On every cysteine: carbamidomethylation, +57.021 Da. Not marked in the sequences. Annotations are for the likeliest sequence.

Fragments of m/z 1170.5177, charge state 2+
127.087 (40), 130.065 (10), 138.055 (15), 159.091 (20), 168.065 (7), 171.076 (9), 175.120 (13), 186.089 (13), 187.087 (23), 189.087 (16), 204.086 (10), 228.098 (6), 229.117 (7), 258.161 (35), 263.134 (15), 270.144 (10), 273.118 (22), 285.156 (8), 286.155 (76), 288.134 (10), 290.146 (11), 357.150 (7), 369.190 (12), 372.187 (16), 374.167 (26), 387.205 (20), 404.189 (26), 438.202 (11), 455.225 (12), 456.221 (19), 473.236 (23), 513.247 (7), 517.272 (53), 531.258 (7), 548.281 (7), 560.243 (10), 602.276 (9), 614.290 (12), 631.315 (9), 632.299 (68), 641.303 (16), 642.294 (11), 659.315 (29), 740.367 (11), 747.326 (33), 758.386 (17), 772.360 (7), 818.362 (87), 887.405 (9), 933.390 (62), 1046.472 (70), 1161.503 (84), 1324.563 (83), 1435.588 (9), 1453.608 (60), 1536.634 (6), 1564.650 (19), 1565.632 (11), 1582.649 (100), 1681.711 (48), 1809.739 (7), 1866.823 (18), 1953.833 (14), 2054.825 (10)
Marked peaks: y13 1582.649; y7 818.362; y10 1161.503; y11 1324.563; b2 286.155; y9 1046.472; y5 632.299; y8 933.390; y12 1453.608; y4 517.272; y14 1681.711; a2 258.161; y6 747.326; b6 659.315; y3 404.189; TSGQ internal 374.167; y2-NH3 273.118; immonium W 159.091; b3 387.205; b4-H2O 456.221; y13-H2O 1564.650; b7 758.386; b6-H2O 641.303; TS internal 189.087; SGQV internal 372.187; y17 1953.833; y1 175.120; GQ internal 186.089; y5-H2O 614.290; b3-H2O 369.190; y2 290.146; b6-NH3 642.294; y13-NH3 1565.632; b7-H2O 740.367; WT internal 288.134; y12-H2O 1435.588; TS-H2O internal 171.076; GQV internal 285.156; VE internal 229.117; b5-H2O 513.247; b5 531.258
Matches:
1. VWTSGQVEEYDLDADDINS(fo)R [very likely]
Molecular formula: C99H146N26O40 | Calculated monoisotopic mass: 2339.0190 Da | Precursor mass error: +0.8 ppm | Bond coverage: 17 of 19 | Protein: Aquaporin-1 (Aqp1, Q02013) | Protein positions: 244-263 | Species: Mus musculus | Measured neutral mass: 2339.021 Da | Order not shown by the fragments: V1-W2, S4-G5

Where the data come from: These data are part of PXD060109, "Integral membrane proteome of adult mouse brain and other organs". Sampled organism(s): Mus musculus. The sample: genotype: wild type; material: heart; extract: integral membrane fraction (carbonate-extracted); time: adult. enzyme=trypsin.